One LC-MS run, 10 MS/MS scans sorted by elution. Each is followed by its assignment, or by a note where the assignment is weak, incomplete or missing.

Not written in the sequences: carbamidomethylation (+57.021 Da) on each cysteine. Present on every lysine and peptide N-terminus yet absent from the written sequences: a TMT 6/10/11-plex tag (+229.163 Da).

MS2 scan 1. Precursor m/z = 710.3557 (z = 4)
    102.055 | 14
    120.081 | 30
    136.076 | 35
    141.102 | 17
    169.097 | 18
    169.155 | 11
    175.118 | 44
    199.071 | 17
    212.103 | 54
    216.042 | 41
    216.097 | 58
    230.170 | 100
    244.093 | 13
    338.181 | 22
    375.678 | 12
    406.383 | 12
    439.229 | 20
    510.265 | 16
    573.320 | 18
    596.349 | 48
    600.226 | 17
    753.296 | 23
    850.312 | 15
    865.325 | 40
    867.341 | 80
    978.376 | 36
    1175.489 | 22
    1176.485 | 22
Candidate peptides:
  NTQNFKPAPATNTQNY[+79.9663]ATYR, 90%
Formula: C116[13C]8H191N32[15N]2O40P | Neutral mass: 2837.394 Da
Peak identities: [(120.081, "immonium F"), (136.076, "immonium Y"), (141.102, "internal PA-CO"), (169.097, "internal PA"), (175.118, "y(1)"), (216.042, "immonium Y(ph)"), (216.097, "internal TN"), (230.170, "tag ion"), (338.181, "y(2)"), (439.229, "y(3)"), (510.265, "y(4)"), (573.320, "b(3)"), (596.349, "b(6)^2+"), (753.296, "y(5)"), (850.312, "y(6)-NH3"), (867.341, "y(6)"), (978.376, "y(7)-NH3")]

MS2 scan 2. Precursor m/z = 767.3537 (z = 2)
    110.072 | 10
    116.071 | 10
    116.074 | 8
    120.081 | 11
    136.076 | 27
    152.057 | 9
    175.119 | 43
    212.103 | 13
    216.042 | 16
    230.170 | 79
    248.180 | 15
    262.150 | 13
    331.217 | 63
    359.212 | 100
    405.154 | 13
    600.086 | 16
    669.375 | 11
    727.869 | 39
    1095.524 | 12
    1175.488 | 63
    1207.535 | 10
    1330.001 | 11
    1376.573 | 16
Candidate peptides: unidentified
Neutral mass: 1532.693 Da

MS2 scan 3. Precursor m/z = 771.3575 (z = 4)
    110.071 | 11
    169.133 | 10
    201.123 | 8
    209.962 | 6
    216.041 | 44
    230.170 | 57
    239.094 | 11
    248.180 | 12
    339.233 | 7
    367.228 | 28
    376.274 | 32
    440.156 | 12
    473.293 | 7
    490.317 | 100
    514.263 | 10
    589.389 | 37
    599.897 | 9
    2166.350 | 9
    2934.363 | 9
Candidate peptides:
  HM[+15.9949]LGEDDY[+79.9663]TRPPEPVY[+79.9663]STVNK, 45%
  HM[+15.9949]LGEDDYT[+79.9663]RPPEPVY[+79.9663]STVNK, 10%
  HM[+15.9949]LGEDDY[+79.9663]T[+79.9663]RPPEPVYSTVNK, 10%
  HM[+15.9949]LGEDDY[+79.9663]TRPPEPVYS[+79.9663]TVNK, 10%
  another sequence or form, 25%
Positional isomers that this scan does not fully resolve.
Neutral mass: 3081.401 Da
Peak identities (best match): [(110.071, "immonium H"), (201.123, "internal TV"), (216.041, "immonium Y(ph)"), (230.170, "tag ion"), (339.233, "a(1)"), (367.228, "b(1)"), (376.274, "y(1)"), (440.156, "internal PVY[+79.9663]"), (473.293, "y(2)-NH3"), (490.317, "y(2)"), (514.263, "b(2)"), (589.389, "y(3)")]

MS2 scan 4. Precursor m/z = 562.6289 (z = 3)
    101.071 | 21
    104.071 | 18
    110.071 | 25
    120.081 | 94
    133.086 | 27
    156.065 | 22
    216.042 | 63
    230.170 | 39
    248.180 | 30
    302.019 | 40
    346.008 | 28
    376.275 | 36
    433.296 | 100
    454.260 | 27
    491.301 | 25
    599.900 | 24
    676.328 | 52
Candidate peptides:
  HSQLSDLY[+79.9663]GK, 90%
Formula: C66[13C]8H119N16[15N]2O24P | Neutral mass: 1684.865 Da
Peak identities: [(101.071, "immonium Q"), (110.071, "immonium H"), (216.042, "immonium Y(ph)"), (230.170, "tag ion"), (376.275, "y(1)"), (433.296, "y(2)"), (454.260, "b(2)"), (676.328, "y(3)")]

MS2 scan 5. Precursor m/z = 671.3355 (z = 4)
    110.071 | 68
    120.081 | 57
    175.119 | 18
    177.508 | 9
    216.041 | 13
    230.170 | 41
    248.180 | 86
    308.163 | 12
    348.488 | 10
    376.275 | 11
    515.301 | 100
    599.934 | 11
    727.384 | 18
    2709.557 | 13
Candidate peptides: no reliable match
Neutral mass: 2681.313 Da

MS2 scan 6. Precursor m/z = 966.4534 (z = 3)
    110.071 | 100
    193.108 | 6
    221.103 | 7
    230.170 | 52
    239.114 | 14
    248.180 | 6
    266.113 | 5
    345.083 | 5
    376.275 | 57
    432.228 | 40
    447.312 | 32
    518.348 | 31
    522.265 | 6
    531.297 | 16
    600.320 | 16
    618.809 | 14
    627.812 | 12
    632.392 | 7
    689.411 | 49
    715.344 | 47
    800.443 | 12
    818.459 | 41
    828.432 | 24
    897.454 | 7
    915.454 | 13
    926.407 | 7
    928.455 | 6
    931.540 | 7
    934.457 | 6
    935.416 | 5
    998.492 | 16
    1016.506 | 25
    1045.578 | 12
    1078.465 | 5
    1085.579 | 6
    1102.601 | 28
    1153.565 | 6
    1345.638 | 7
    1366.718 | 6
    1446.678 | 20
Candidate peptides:
  SDVS[+79.9663]DISTHTVTY[+79.9663]GNIEGNAAK, 98%
Formula: C111[13C]8H193N29[15N]2O48P2 | Neutral mass: 2896.338 Da
Peak identities: [(110.071, "immonium H"), (221.103, "internal TH-H2O"), (230.170, "tag ion"), (239.114, "internal TH"), (345.083, "internal TY[+79.9663]"), (376.275, "y(1)"), (432.228, "b(2)"), (447.312, "y(2)"), (518.348, "y(3)"), (531.297, "b(3)"), (600.320, "b(4)-H3PO4"), (627.812, "b(10)-H3PO4^2+"), (632.392, "y(4)"), (689.411, "y(5)"), (715.344, "b(5)-H3PO4"), (800.443, "y(6)-H2O"), (818.459, "y(6)"), (828.432, "b(6)-H3PO4"), (915.454, "b(7)-H3PO4"), (926.407, "b(6)"), (931.540, "y(7)"), (1016.506, "b(8)-H3PO4"), (1045.578, "y(8)"), (1085.579, "y(9)-NH3"), (1102.601, "y(9)"), (1153.565, "b(9)-H3PO4"), (1345.638, "y(10)"), (1446.678, "y(11)")]

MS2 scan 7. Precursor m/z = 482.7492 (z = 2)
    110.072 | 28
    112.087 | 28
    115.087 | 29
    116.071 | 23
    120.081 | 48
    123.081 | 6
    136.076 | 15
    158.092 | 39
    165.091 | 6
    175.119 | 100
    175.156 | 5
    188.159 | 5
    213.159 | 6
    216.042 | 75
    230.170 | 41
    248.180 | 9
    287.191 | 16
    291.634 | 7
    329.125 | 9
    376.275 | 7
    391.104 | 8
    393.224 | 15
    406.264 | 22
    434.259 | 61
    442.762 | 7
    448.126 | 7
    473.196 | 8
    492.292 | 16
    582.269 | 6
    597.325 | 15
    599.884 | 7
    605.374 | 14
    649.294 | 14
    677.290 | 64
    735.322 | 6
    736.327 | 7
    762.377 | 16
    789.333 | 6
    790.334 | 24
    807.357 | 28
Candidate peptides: no peptide assigned
Neutral mass: 963.484 Da

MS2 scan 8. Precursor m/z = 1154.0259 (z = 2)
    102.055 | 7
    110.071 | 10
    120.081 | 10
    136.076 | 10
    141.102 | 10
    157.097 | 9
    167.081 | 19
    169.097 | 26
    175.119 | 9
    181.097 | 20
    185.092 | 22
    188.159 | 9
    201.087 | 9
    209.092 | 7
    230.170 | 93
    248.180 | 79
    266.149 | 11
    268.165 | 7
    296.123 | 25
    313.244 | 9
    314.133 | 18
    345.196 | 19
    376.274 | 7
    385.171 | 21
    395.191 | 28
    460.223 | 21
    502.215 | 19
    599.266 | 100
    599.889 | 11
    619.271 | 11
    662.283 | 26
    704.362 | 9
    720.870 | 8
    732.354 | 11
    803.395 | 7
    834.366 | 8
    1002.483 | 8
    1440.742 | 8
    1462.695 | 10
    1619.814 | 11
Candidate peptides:
  DCNLAAQLLQCSQTY[+79.9663]GR, 55%
  DCNLAAQLLQCS[+79.9663]QTYGR, 20%
  DCNLAAQLLQCSQT[+79.9663]YGR, 15%
Positional isomers that this scan does not fully resolve.
Neutral mass: 2306.037 Da
Peak identities (best match): [(136.076, "immonium Y"), (175.119, "y(1)"), (230.170, "tag ion"), (345.196, "b(1)"), (619.271, "b(3)"), (704.362, "a(4)"), (732.354, "b(4)"), (803.395, "b(5)"), (1002.483, "b(7)")]

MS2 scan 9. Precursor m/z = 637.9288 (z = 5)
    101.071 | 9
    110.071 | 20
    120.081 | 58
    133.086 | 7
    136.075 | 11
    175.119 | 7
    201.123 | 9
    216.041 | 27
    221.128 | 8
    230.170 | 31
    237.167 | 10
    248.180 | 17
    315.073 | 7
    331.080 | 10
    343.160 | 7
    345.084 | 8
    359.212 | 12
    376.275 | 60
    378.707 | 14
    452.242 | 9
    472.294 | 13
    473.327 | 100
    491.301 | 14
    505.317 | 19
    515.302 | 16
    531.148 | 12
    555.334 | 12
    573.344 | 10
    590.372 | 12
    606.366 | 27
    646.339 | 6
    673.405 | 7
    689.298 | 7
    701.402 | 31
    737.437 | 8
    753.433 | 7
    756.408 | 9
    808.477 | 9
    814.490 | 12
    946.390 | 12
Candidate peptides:
  EITQIQDTNDINDITY[+79.9663]ADLNLPK, 75%
  EITQIQDT[+79.9663]NDINDITYADLNLPK, 5%
  EITQIQDTNDINDIT[+79.9663]YADLNLPK, 5%
Positional isomers that this scan does not fully resolve.
Neutral mass: 3184.608 Da
Peak identities (best match): [(101.071, "immonium Q"), (136.075, "immonium Y"), (216.041, "immonium Y(ph)"), (230.170, "tag ion"), (237.167, "y(2)^2+"), (315.073, "internal Y[+79.9663]A"), (343.160, "internal NDI"), (345.084, "internal TY[+79.9663]"), (359.212, "b(1)"), (376.275, "y(1)"), (472.294, "b(2)"), (473.327, "y(2)"), (491.301, "y(7)-H2O^2+"), (531.148, "internal TY[+79.9663]AD"), (555.334, "b(3)-H2O"), (573.344, "b(3)"), (673.405, "a(4)"), (701.402, "b(4)"), (814.490, "b(5)")]

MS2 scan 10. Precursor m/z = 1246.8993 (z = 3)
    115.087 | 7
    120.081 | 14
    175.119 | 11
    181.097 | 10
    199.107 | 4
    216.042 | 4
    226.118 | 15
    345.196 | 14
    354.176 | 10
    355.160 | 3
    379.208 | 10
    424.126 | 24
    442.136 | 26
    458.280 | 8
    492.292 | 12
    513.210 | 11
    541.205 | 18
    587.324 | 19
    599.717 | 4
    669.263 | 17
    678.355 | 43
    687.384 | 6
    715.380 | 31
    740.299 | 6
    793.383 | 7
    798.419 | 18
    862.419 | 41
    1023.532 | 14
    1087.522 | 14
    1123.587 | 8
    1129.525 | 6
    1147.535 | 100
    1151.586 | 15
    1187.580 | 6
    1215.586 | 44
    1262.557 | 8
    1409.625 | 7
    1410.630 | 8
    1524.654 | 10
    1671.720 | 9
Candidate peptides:
  DIEQM[+15.9949]PQQPTY[+79.9663]VQALFDFDPQEDGELGFR, 85%
  DIEQM[+15.9949]PQQPT[+79.9663]YVQALFDFDPQEDGELGFR, 15%
Positional isomers that this scan does not fully resolve.
Formula: C160[13C]4H242N38[15N]O57PS | Neutral mass: 3737.676 Da
Peak identities (best match): [(120.081, "immonium F"), (175.119, "y(1)"), (181.097, "internal PT-H2O"), (199.107, "internal PT"), (216.042, "immonium Y(ph)"), (226.118, "internal PQ"), (345.196, "b(1)"), (354.176, "internal PQQ"), (355.160, "internal PQE"), (379.208, "y(3)"), (424.126, "internal PTY[+79.9663]-H2O"), (442.136, "internal PTY[+79.9663]"), (458.280, "b(2)"), (492.292, "y(4)"), (541.205, "internal PTY[+79.9663]V"), (587.324, "b(3)"), (669.263, "internal PTY[+79.9663]VQ"), (678.355, "y(6)"), (687.384, "a(4)"), (715.380, "b(4)"), (740.299, "internal PTY[+79.9663]VQA"), (793.383, "y(7)"), (798.419, "b(5)-CH4SO"), (862.419, "b(5)"), (1023.532, "b(7)-CH4SO"), (1087.522, "b(7)"), (1129.525, "y(10)-H2O"), (1147.535, "y(10)"), (1151.586, "b(8)-CH4SO"), (1215.586, "b(8)"), (1262.557, "y(11)"), (1409.625, "y(12)"), (1410.630, "y(12) M+1"), (1524.654, "y(13)"), (1671.720, "y(14)")]

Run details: This sample is of Mus musculus origin. Experimental condition: method: TMT labelled, phosphopeptide enrichment, LC-MS/MS; extract: phosphotyrosine enrichment. Peptides were produced with trypsin as the protease. How were the ions fragmented? By HCD.